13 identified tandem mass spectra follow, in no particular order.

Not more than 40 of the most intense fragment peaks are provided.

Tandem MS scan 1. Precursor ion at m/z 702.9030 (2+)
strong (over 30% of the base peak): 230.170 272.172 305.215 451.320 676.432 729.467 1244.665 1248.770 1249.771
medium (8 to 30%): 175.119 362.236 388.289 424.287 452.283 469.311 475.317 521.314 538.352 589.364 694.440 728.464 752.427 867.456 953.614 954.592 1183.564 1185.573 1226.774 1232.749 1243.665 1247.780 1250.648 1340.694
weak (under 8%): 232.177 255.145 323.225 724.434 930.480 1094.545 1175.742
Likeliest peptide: [+304.2071]-GLNYDSK[+304.2071] (secure, 99%)
Calculated monoisotopic mass: 1403.7906 Da
Mass error: +0.6 ppm
Backbone bonds with an ion: 6 of 6
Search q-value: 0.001
Order not shown by the fragments: none
Annotation: 451.320 = y1+, 538.352 = y2+, 930.480 = y5+, 362.236 = b1+, 475.317 = b2+, 589.364 = b3+, 752.427 = b4+, 867.456 = b5+, 724.434 = a4+, 305.215 = cleaved tag

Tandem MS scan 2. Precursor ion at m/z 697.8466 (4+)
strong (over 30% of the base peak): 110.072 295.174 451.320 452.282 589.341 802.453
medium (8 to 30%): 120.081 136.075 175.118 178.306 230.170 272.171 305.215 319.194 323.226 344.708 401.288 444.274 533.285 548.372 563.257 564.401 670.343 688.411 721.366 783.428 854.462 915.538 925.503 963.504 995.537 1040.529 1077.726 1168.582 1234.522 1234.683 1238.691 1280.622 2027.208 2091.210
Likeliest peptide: [+304.2071]-FHVNLLC[+45.9877]GEEQGADAALHFNPR (probable, 90%)
Annotation: 175.118 = y1+, 272.171 = y2+, 533.285 = y4+, 670.343 = y5+, 783.428 = y6+, 854.462 = y7+, 925.503 = y8+, 1040.529 = y9+, 1168.582 = y11+, 452.282 = b1+, 589.341 = b2+, 295.174 = b2++, 688.411 = b3+, 344.708 = b3++, 802.453 = b4+, 915.538 = b5+, 110.072 = imm(H), 120.081 = imm(F), 305.215 = cleaved tag

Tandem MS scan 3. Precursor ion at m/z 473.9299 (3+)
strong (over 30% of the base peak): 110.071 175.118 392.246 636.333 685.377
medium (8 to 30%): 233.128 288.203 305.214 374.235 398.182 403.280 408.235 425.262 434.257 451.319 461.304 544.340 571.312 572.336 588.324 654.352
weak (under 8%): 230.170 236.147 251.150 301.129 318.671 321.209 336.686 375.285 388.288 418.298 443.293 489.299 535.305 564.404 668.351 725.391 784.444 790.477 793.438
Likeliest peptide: [+304.2071]-SPM[+15.9949]VPYHIR (secure, 99%)
Calculated monoisotopic mass: 1418.7665 Da
Mass error: +1.0 ppm
Backbone bonds with an ion: 8 of 8
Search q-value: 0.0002
Order not shown by the fragments: none
Annotation: 175.118 = y1+, 288.203 = y2+, 425.262 = y3+, 588.324 = y4+, 685.377 = y5+, 784.444 = y6+, 392.246 = b1+, 489.299 = b2+, 636.333 = b3+, 408.235 = y3-NH3+, 668.351 = y5-NH3+, 572.336 = b3-CH4SO+, 461.304 = a2+, 251.150 = internal HI, 301.129 = internal YH, 398.182 = internal PYH, 110.071 = imm(H), 305.214 = cleaved tag

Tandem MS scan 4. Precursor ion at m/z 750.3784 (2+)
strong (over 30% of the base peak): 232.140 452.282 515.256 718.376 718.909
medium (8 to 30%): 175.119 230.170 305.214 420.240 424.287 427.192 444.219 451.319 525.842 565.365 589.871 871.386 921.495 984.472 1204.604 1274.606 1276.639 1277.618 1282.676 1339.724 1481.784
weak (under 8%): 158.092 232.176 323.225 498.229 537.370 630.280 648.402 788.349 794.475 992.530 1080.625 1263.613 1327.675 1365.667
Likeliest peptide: [+304.2071]-FLM[+15.9949]GTDAPDGR (secure, 99%)
Calculated monoisotopic mass: 1498.7411 Da
Mass error: +0.8 ppm
Backbone bonds with an ion: 8 of 10
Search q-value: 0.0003
Order not shown by the fragments: G4-T5, P8-D9
Annotation: 175.119 = y1+, 232.140 = y2+, 444.219 = y4+, 515.256 = y5+, 630.280 = y6+, 788.349 = y8+, 452.282 = b1+, 565.365 = b2+, 158.092 = y1-NH3+, 427.192 = y4-NH3+, 498.229 = y5-NH3+, 871.386 = y9-CH4SO+, 984.472 = y10-CH4SO+, 648.402 = b3-CH4SO+, 921.495 = b6-CH4SO+, 992.530 = b7-CH4SO+, 424.287 = a1+, 537.370 = a2+, 718.376 = precursor-CH4SO++, 305.214 = cleaved tag

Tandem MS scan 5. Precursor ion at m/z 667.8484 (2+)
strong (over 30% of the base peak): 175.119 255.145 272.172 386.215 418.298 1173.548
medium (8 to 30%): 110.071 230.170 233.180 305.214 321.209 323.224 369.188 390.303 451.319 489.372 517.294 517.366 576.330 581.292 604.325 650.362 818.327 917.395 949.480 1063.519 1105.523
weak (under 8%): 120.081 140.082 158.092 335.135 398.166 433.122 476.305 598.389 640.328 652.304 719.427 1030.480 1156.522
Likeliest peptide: [+304.2071]-LVC[+45.9877]PADNPR (probable, 90%)
Annotation: 175.119 = y1+, 272.172 = y2+, 386.215 = y3+, 818.327 = y7+, 917.395 = y8+, 418.298 = b1+, 517.366 = b2+, 949.480 = b6+, 1063.519 = b7+, 158.092 = y1-NH3+, 255.145 = y2-NH3+, 369.188 = y3-NH3+, 652.304 = y6-NH3+, 390.303 = a1+, 489.372 = a2+, 398.166 = internal PADN, 433.122 = internal C[+45.9877]PAD, 305.214 = cleaved tag

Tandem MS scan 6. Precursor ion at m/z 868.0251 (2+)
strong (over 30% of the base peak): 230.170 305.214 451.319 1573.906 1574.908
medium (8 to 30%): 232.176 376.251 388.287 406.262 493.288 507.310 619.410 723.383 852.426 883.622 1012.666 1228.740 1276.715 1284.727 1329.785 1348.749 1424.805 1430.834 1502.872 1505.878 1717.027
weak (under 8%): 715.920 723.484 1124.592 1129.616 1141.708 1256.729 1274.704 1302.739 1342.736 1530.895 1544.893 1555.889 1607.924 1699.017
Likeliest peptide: [+304.2071]-TTSEEK[+304.2071]K[+304.2071] (secure, 99%)
Calculated monoisotopic mass: 1734.0345 Da
Mass error: +0.7 ppm
Backbone bonds with an ion: 6 of 6
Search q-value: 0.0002
Order not shown by the fragments: none
Annotation: 451.319 = y1+, 883.622 = y2+, 1012.666 = y3+, 1141.708 = y4+, 1228.740 = y5+, 1329.785 = y6+, 406.262 = b1+, 507.310 = b2+, 723.383 = b4+, 852.426 = b5+, 1284.727 = b6+, 1256.729 = a6+, 305.214 = cleaved tag

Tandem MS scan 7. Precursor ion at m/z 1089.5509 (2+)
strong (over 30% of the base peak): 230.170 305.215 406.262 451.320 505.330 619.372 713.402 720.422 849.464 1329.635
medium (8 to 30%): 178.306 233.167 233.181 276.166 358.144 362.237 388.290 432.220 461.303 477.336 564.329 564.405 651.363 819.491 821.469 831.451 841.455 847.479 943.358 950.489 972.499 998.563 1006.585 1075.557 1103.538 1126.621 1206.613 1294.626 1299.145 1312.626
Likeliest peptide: [+304.2071]-TVNTEPEMMQC[+45.9877]LK[+304.2071] (probable, 90%)
Annotation: 451.320 = y1+, 564.405 = y2+, 713.402 = y3+, 841.455 = y4+, 972.499 = y5+, 1103.538 = y6+, 1329.635 = y8+, 406.262 = b1+, 505.330 = b2+, 619.372 = b3+, 720.422 = b4+, 849.464 = b5+, 1075.557 = b7+, 831.451 = b5-H2O+, 477.336 = a2+, 821.469 = a5+, 358.144 = internal PEM, 305.215 = cleaved tag

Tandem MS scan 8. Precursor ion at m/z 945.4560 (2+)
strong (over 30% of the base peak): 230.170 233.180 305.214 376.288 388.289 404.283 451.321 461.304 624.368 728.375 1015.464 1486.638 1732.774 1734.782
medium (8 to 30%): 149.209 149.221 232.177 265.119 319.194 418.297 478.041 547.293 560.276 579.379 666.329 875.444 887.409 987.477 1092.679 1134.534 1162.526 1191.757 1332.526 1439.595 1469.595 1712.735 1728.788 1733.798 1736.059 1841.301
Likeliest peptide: [+304.2071]-VGYC[+45.9877]NQFC[+45.9877]QK[+304.2071] (probable, 90%)
Annotation: 451.321 = y1+, 579.379 = y2+, 728.375 = y3+, 875.444 = y4+, 1486.638 = y9+, 404.283 = b1+, 461.304 = b2+, 624.368 = b3+, 887.409 = b5+, 1015.464 = b6+, 1162.526 = b7+, 1439.595 = b9+, 1469.595 = y9-NH3+, 376.288 = a1+, 987.477 = a6+, 1134.534 = a7+, 305.214 = cleaved tag

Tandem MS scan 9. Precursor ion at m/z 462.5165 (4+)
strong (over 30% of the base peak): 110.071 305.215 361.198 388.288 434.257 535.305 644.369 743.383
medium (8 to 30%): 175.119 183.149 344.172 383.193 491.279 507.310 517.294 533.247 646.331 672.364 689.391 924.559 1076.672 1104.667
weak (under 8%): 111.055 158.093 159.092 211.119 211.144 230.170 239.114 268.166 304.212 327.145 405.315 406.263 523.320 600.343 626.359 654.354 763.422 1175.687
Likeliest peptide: [+304.2071]-ETHK[+304.2071]PLGDWR (secure, 99%)
Calculated monoisotopic mass: 1846.0347 Da
Mass error: +1.2 ppm
Backbone bonds with an ion: 8 of 9
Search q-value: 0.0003
Order not shown by the fragments: G7-D8
Annotation: 175.119 = y1+, 361.198 = y2+, 533.247 = y4+, 646.331 = y5+, 743.383 = y6+, 1175.687 = y7+, 434.257 = b1+, 535.305 = b2+, 672.364 = b3+, 1104.667 = b4+, 158.093 = y1-NH3+, 344.172 = y2-NH3+, 517.294 = b2-H2O+, 654.354 = b3-H2O+, 406.263 = a1+, 507.310 = a2+, 644.369 = a3+, 1076.672 = a4+, 183.149 = internal PL-CO, 211.119 = internal TH-CO, 211.144 = internal PL, 239.114 = internal TH, 268.166 = internal PLG, 383.193 = internal PLGD, 110.071 = imm(H), 159.092 = imm(W), 305.215 = cleaved tag

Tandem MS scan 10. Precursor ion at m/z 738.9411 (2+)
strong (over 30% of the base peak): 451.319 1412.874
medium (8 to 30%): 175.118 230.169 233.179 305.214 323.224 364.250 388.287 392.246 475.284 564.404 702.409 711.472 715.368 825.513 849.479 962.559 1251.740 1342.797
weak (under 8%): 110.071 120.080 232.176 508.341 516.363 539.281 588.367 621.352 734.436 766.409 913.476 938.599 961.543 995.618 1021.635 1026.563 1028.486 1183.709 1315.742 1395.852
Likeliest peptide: [+304.2071]-SM[+15.9949]LNFLK[+304.2071] (secure, 99%)
Calculated monoisotopic mass: 1475.8667 Da
Mass error: +0.6 ppm
Backbone bonds with an ion: 6 of 6
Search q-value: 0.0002
Order not shown by the fragments: none
Annotation: 451.319 = y1+, 564.404 = y2+, 711.472 = y3+, 825.513 = y4+, 938.599 = y5+, 392.246 = b1+, 539.281 = b2+, 766.409 = b4+, 913.476 = b5+, 1026.563 = b6+, 1021.635 = y6-CH4SO+, 475.284 = b2-CH4SO+, 588.367 = b3-CH4SO+, 702.409 = b4-CH4SO+, 849.479 = b5-CH4SO+, 962.559 = b6-CH4SO+, 364.250 = a1+, 120.080 = imm(F), 305.214 = cleaved tag

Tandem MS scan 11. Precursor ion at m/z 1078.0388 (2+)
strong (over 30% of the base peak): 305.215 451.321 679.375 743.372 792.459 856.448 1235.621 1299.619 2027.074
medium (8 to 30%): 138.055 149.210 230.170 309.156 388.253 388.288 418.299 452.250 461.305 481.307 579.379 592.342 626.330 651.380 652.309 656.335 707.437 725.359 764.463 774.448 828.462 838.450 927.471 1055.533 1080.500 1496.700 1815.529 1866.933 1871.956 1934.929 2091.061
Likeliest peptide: [+304.2071]-M[+15.9949]FGSIPM[+15.9949]QAC[+45.9877]QQK[+304.2071] (probable, 90%)
Annotation: 451.321 = y1+, 579.379 = y2+, 707.437 = y3+, 927.471 = y5+, 1055.533 = y6+, 452.250 = b1+, 656.335 = b3+, 743.372 = b4+, 856.448 = b5+, 1235.621 = y8-CH4SO+, 592.342 = b3-CH4SO+, 679.375 = b4-CH4SO+, 725.359 = b4-H2O+, 792.459 = b5-CH4SO+, 838.450 = b5-H2O+, 828.462 = a5+, 305.215 = cleaved tag

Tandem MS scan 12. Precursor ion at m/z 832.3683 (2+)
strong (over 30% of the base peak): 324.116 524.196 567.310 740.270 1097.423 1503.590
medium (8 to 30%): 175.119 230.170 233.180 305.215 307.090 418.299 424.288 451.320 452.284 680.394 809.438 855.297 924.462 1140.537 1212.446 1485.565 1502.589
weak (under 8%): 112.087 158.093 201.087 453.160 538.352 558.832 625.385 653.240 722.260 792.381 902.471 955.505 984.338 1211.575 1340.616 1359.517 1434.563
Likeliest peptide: [+304.2071]-FDIEDSEAEC[+45.9877]R (probable, 90%)
Annotation: 175.119 = y1+, 324.116 = y2+, 453.160 = y3+, 524.196 = y4+, 653.240 = y5+, 740.270 = y6+, 855.297 = y7+, 984.338 = y8+, 1097.423 = y9+, 1212.446 = y10+, 452.284 = b1+, 567.310 = b2+, 680.394 = b3+, 809.438 = b4+, 924.462 = b5+, 1140.537 = b7+, 1211.575 = b8+, 1340.616 = b9+, 158.093 = y1-NH3+, 307.090 = y2-NH3+, 722.260 = y6-H2O+, 424.288 = a1+, 201.087 = internal EA, 112.087 = imm(R-NH3), 305.215 = cleaved tag

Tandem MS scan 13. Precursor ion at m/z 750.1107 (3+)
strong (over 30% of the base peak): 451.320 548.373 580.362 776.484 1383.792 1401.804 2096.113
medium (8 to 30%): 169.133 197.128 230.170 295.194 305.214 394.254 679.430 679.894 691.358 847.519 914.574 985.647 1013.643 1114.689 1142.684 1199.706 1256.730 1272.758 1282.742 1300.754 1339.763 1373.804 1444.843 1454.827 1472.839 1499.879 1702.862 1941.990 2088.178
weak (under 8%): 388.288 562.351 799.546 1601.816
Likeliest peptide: [+304.2071]-RLGPVSVEGTTAPVEK[+304.2071] (secure, 99%)
Calculated monoisotopic mass: 2247.3084 Da
Mass error: +0.8 ppm
Backbone bonds with an ion: 10 of 15
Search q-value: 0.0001
Order not shown by the fragments: R1-S6
Annotation: 451.320 = y1+, 580.362 = y2+, 679.430 = y3+, 776.484 = y4+, 847.519 = y5+, 914.574 = b6+, 1013.643 = b7+, 1142.684 = b8+, 1199.706 = b9+, 1300.754 = b10+, 1401.804 = b11+, 1472.839 = b12+, 562.351 = y2-H2O+, 1282.742 = b10-H2O+, 1383.792 = b11-H2O+, 1454.827 = b12-H2O+, 985.647 = a7+, 1114.689 = a8+, 1272.758 = a10+, 1373.804 = a11+, 1444.843 = a12+, 169.133 = internal PV-CO, 197.128 = internal PV, 305.214 = cleaved tag

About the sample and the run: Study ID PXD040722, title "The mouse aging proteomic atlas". Sampled organism(s): Mus musculus. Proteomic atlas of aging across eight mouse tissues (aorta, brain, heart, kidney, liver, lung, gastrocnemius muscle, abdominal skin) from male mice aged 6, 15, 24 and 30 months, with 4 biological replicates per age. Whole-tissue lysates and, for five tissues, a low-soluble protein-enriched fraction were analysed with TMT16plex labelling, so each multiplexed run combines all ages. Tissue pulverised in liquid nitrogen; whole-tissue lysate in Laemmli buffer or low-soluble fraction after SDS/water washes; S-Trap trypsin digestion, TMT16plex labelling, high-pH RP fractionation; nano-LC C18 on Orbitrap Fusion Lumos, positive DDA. Protein cleavage by trypsin. Acquired on Orbitrap Fusion Lumos.